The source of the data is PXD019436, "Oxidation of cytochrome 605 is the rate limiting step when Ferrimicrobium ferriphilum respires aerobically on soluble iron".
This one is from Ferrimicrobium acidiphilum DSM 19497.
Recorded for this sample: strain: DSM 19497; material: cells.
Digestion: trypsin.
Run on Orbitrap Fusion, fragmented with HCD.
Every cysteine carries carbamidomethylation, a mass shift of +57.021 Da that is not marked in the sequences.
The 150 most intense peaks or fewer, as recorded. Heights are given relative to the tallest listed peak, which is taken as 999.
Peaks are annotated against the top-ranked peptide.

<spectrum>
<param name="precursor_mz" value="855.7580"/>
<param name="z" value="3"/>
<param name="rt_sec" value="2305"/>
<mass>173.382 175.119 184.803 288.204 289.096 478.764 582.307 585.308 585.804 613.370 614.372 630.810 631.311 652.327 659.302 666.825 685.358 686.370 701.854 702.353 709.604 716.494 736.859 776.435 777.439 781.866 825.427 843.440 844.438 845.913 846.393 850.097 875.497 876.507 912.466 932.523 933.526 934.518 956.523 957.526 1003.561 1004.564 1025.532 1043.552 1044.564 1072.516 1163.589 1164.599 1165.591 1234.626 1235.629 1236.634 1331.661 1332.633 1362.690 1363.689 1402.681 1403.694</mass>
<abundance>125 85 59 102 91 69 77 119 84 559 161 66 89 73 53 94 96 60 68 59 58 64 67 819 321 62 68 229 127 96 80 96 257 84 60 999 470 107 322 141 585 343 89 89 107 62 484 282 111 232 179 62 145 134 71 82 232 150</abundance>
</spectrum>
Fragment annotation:
* 175.119 = y1 +R
* 288.204 = y2 +L
* 613.370 = y5 +PVE
* 776.435 = y6 +Y
* 875.497 = y7 +V
* 932.523 = y8 +G
* 1003.561 = y9 +A
* 1163.589 = y10 +C
* 582.307 = y10 2+
* 1234.626 = y11 +A
* 1362.690 = y13 +GA
* 685.358 = b6
* 843.440 = b8 +SA
* 956.523 = b9 +I
* 478.764 = b9 2+
* 1043.552 = b10 +S
* 630.810 = b12 2+ +CG
* 1331.661 = b13 +A
* 1402.681 = b14 +A
* 701.854 = b14 2+
* 781.866 = b15 2+ +C
* 825.427 = b8-H2O
* 1025.532 = b10-H2O
* 850.097 = prec-NH3 3+
* 289.096 = int(CGA)
* 614.372 = y5 M+1
* 631.311 = b12 2+ M+1
* 702.353 = b14 2+ M+1
* 777.439 = y6 M+1
* 844.438 = b8 M+1
* 876.507 = y7 M+1
* 933.526 = y8 M+1
* 957.526 = b9 M+1
* 1004.564 = y9 M+1
* 1044.564 = b10 M+1
* 1164.599 = y10 M+1
* 1235.629 = y11 M+1
* 1236.634 = y11 M+2
* 1363.689 = y13 M+1
* 1403.694 = b14 M+1
Proposed sequence: LSSHIFSAISCGAACAGVYPVELR
Confidence in the match: secure, 99%
Molecular formula: C112H177N31O34S2; Theoretical neutral mass: 2564.2516 Da; Precursor error: +0.2 ppm; Explained intensity: 85%; Protein match: Uncharacterized protein (FEAC_18150, A0A0D8FT46); Observed mass: 2564.252 Da; Order taken from the database: L1-F6, S7-A8, P20-E22